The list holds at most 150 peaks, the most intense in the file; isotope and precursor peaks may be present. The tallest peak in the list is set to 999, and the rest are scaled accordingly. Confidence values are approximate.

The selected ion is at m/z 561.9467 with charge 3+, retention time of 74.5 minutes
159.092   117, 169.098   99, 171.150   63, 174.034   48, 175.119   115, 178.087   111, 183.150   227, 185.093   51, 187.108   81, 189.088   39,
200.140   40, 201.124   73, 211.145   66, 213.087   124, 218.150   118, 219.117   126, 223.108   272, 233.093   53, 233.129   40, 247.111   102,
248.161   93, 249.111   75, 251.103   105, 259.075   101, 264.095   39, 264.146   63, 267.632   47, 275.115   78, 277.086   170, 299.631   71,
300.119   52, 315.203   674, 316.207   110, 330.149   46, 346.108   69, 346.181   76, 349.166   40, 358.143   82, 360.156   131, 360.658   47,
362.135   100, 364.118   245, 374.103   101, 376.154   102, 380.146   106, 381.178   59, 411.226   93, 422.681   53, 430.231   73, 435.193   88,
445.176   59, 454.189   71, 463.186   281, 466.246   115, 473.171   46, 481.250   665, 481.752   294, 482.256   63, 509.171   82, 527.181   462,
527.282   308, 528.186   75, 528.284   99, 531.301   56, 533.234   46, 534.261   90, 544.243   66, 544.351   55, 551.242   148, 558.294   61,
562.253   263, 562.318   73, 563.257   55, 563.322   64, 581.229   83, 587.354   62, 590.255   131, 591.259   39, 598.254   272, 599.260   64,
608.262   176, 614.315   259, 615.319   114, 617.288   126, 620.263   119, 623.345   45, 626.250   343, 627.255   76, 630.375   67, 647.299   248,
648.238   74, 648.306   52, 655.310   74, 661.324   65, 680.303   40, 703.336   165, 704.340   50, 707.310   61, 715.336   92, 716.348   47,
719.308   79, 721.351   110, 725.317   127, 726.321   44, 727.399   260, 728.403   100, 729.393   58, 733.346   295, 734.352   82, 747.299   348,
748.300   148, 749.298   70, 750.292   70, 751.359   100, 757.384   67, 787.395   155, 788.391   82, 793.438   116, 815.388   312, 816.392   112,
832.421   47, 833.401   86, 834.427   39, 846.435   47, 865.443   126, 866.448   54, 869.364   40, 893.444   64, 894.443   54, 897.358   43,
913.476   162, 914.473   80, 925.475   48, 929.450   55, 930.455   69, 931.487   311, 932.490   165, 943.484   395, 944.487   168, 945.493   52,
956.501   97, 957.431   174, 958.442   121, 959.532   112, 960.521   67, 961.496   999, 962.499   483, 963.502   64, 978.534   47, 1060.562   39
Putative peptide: not identified
Precursor neutral mass: 1682.818 Da

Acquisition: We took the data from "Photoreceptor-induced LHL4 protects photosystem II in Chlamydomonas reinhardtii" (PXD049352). Sample species: Chlamydomonas reinhardtii. Proteolytic enzyme: trypsin. Tandem mass spectra were obtained on Orbitrap Exploris 480.